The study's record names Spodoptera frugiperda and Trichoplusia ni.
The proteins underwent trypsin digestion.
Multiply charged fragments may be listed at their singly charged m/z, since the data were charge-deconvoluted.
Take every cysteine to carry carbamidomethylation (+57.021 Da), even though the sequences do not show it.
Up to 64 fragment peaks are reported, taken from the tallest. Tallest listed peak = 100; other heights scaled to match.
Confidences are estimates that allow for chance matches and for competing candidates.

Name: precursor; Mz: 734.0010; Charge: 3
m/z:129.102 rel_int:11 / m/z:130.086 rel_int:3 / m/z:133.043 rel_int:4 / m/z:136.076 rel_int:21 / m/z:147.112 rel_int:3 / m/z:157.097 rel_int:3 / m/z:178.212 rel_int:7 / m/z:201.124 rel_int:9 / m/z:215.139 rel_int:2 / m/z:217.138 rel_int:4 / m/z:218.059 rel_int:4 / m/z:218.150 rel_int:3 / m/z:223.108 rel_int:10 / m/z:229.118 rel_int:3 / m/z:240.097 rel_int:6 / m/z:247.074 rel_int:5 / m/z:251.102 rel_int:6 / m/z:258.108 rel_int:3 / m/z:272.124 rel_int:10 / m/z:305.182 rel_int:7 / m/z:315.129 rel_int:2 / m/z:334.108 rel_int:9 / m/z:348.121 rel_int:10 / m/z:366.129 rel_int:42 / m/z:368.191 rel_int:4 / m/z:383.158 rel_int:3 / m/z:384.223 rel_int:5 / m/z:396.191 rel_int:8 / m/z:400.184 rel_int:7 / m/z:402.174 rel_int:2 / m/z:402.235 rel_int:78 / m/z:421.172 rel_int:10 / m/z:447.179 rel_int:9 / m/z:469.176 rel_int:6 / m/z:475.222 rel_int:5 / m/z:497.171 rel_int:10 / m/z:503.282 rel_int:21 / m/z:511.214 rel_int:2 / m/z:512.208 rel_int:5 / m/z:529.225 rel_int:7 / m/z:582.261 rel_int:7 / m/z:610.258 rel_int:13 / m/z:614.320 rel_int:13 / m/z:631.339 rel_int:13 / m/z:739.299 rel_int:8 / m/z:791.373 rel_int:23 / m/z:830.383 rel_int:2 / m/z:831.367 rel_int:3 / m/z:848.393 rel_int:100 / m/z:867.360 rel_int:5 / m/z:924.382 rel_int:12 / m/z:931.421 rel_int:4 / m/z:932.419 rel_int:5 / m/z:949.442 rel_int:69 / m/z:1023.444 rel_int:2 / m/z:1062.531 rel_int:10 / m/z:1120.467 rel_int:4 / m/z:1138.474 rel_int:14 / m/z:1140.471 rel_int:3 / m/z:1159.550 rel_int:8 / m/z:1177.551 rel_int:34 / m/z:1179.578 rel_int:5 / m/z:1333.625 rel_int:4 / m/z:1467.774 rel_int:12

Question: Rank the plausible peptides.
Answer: YSDMIEQGVDLTGCQTPSAK
Estimated probability: 0.99

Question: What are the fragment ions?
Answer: y_1 (147.112) | y_2 (218.150) | y_3 (305.182) | y_4 (402.235) | y_5 (503.282) | y_6 (631.339) | y_7 (791.373) | y_7^2 (396.191) | y_8 (848.393) | y_9 (949.442) | y_9^2 (475.222) | y_10 (1062.531) | y_11 (1177.551) | b_2 (251.102) | b_3 (366.129) | b_4 (497.171) | b_5 (610.258) | b_6 (739.299) | b_7 (867.360) | b_8 (924.382) | b_9 (1023.444) | b_10 (1138.474) | y_1-H2O (129.102) | y_1-NH3 (130.086) | y_2-NH3 (201.124) | y_4-H2O (384.223) | y_6-NH3 (614.320) | y_8-H2O (830.383) | y_8-NH3 (831.367) | y_9-H2O (931.421) | y_9-NH3 (932.419) | y_11-H2O (1159.550) | b_3-H2O (348.121) | b_10-H2O (1120.467) | a_2 (223.108) | a_4 (469.176) | a_5 (582.261) | internal GV (157.097) | internal LT (215.139) | internal GC (218.059) | internal DL (229.118) | internal EQ-H2O (240.097) | internal DM (247.074) | internal EQ (258.108) | internal GVD (272.124) | internal EQG (315.129) | internal SDM (334.108) | internal QGVD (400.184) | Imm-C(cam) (133.043) | Imm-Y (136.076)

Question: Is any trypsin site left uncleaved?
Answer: Missed cleavages: none.

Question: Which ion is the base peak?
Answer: m/z 848.393 is due to y_8, that is, the last 8 residues (GCQTPSAK), charge 1+.

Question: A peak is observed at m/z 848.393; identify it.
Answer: The peak at m/z 848.393 belongs to y_8, i.e. the last 8 residues (GCQTPSAK), charge 1+.

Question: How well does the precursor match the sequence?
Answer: Theoretical m/z 734.0014; mass error -0.6 ppm.